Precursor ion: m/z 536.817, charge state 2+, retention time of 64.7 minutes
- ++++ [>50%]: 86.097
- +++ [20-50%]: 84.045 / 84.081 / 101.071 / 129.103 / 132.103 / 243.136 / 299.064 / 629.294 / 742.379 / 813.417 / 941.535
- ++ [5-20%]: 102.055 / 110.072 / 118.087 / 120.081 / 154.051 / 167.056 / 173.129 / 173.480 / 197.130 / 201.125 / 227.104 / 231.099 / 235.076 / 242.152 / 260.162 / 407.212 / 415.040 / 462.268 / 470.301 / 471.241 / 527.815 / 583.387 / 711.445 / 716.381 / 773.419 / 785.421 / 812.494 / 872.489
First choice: KVLELQTEL (prob. 95%)
Modifications: none
Bond coverage: 5 of 8
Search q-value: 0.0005
Annotated peaks:
y1 132.103
b4 470.301
b5 583.387
b6 711.445
b7 812.494
b8 941.535
y2-H2O 243.136
b8-H2O++ 462.268
parent-H2O++ 527.815
immonium E-H2O 84.045
immonium K-NH3 84.081
immonium L/I 86.097
immonium Q 101.071
immonium E 102.055

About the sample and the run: The material is from Homo sapiens. The peptides were analyzed without enzymatic digestion. Tandem mass spectra were obtained on Orbitrap Fusion by means of HCD fragmentation.